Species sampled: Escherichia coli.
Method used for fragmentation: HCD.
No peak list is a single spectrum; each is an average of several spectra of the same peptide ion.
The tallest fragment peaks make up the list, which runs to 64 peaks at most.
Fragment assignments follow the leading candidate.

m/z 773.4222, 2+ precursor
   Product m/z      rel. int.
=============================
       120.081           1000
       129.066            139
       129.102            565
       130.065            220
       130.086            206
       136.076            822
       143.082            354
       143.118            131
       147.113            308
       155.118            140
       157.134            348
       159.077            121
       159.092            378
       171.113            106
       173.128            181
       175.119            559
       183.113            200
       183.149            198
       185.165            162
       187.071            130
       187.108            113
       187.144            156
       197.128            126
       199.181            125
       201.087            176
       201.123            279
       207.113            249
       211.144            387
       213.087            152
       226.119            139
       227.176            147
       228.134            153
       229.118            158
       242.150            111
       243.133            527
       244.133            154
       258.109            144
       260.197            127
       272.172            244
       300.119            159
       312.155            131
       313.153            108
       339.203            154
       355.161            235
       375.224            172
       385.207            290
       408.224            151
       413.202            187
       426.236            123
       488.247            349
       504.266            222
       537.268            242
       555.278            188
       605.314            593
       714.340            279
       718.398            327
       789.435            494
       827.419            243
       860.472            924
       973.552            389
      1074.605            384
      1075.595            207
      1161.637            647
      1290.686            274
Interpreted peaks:
147.113 y1 +K
260.197 y2 +L
375.224 y3 +S(fo)
504.266 y4 +E
605.314 y5 +T
718.398 y6 +I
789.435 y7 +A
860.472 y8 +A
973.552 y9 +L
1074.605 y10 +T
1161.637 y11 +S
1290.686 y12 +E
143.082 b2 +AA
385.207 b4 +LE
129.102 y1-H2O
130.086 y1-NH3
555.278 b6-H2O
1075.595 y10 iso1
Proposed sequence: AALESTLAAITES(fo)LK (99%)
Modified residues: formylation on S13
Formula: C67H116N16O25
Bond coverage: 13 of 14
Source protein: DNA-binding protein HU-alpha (hupA, P0ACF0)
Residues: 23-37
Species: Escherichia coli